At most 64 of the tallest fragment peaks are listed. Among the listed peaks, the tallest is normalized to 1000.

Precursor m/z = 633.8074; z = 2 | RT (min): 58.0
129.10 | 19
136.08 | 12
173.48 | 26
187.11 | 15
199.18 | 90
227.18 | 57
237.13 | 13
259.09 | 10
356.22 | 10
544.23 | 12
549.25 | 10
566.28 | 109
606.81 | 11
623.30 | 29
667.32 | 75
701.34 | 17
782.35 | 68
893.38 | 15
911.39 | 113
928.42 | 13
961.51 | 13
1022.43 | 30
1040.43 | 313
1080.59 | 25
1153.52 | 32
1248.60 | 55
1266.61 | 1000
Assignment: LLEEDTPRYM
Certainty: 99%
Modified residues: none
Bonds covered: 6 of 9
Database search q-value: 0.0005
From protein: Supervillin (SVIL, O95425)
Fragment ions: 136.08 = immonium Y, 199.18 = a2, 227.18 = b2, 259.09 = int(EE), 356.22 = b3, 549.25 = y4-NH3, 566.28 = y4, 667.32 = y5, 701.34 = b6, 782.35 = y6, 893.38 = y7-H2O, 911.39 = y7, 1022.43 = y8-H2O, 1040.43 = y8, 1153.52 = y9, 1266.61 = precursor

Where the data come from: The biological material was derived from Homo sapiens. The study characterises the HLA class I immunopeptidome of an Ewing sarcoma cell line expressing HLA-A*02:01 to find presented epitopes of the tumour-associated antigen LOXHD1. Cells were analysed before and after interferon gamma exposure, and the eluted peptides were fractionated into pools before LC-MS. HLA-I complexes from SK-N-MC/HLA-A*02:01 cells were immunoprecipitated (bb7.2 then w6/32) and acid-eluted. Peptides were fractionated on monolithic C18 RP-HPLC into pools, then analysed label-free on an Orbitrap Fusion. Sample conditions: run type: fraction series; strain: SK-N-MC expressing HLA-A*02:01; material: cells; health: Ewing sarcoma; treatment: untreated; extract: HLA class I peptides (bb7.2 immunoprecipitation); fraction: 9. These peptides were analyzed without prior protease digestion. The spectra were recorded on Orbitrap Fusion.